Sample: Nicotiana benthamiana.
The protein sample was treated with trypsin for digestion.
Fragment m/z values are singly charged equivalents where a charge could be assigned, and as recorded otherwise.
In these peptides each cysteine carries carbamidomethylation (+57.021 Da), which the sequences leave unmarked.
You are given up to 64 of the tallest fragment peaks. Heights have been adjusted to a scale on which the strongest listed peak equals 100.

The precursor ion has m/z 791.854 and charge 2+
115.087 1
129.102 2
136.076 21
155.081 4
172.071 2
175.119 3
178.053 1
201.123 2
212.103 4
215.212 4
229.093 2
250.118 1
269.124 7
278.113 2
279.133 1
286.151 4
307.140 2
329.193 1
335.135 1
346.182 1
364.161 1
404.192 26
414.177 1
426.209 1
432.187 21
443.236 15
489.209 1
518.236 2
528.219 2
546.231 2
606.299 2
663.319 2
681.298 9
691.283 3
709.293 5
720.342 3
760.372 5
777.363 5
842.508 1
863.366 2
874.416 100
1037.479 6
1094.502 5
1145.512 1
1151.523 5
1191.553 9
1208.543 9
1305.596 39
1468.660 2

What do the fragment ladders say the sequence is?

The precursor at m/z 791.854, charge 2+, has a neutral mass of 1581.693 Da.

y-ion series, C-terminus onward, starting at 19.018 (water plus a proton):
y1 175.119: +156.101 = R
y ion 346.182: +171.063 = a gap, perhaps G + N
y ion 443.236: +97.054 = P
y ion 606.299: +163.063 = Y
y ion 663.319: +57.020 = G
y ion 720.342: +57.023 = G
y ion 777.363: +57.021 = G
y ion 874.416: +97.053 = P
y ion 1037.479: +163.063 = Y
y ion 1094.502: +57.023 = G
y ion 1151.523: +57.021 = G
y ion 1208.543: +57.020 = G
y ion 1305.596: +97.053 = P
y ion 1468.660: +163.064 = Y
From: last y ion; to: whole peptide (MH+); difference: 114.04 = possibly N, or G + G

b series, read from the N-terminus, beginning at a proton (1.007):
b ion 278.113: +277.106 = a gap, perhaps N + Y
b ion 432.187: +154.074 = a gap, perhaps G + P
b ion 489.209: +57.022 = G
b ion 546.231: +57.022 = G
b ion 709.293: +163.062 = Y
b ion 863.366: +154.073 = a gap, perhaps G + P

The steps fix [114.04]YPGGGYPGGGYP[171.063]R, where a mass stands for residues that they leave open.

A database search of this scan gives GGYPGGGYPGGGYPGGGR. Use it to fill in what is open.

The gap of 114.04 is GG, calculated 114.043.
The gap of 171.063 is GGG, calculated 171.064.
The peptide's calculated mass is 1581.696 Da.

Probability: 0.99
Peaks accounted for: 175.119 (y1); 346.182 (y4); 443.236 (y5); 606.299 (y6); 663.319 (y7); 720.342 (y8); 777.363 (y9); 874.416 (y10); 1037.479 (y11); 1094.502 (y12); 1151.523 (y13); 1208.543 (y14); 1305.596 (y15); 1468.660 (y16); 278.113 (b3); 432.187 (b5); 489.209 (b6); 546.231 (b7); 709.293 (b8); 863.366 (b10); 426.209 (y5-NH3); 414.177 (b5-H2O); 528.219 (b7-H2O); 691.283 (b8-H2O); 250.118 (a3); 404.192 (a5); 518.236 (a7); 681.298 (a8); 155.081 (internal PG); 172.071 (internal GGG); 212.103 (internal PGG); 269.124 (internal PGGG); 335.135 (internal GGGY); 136.076 (Imm-Y)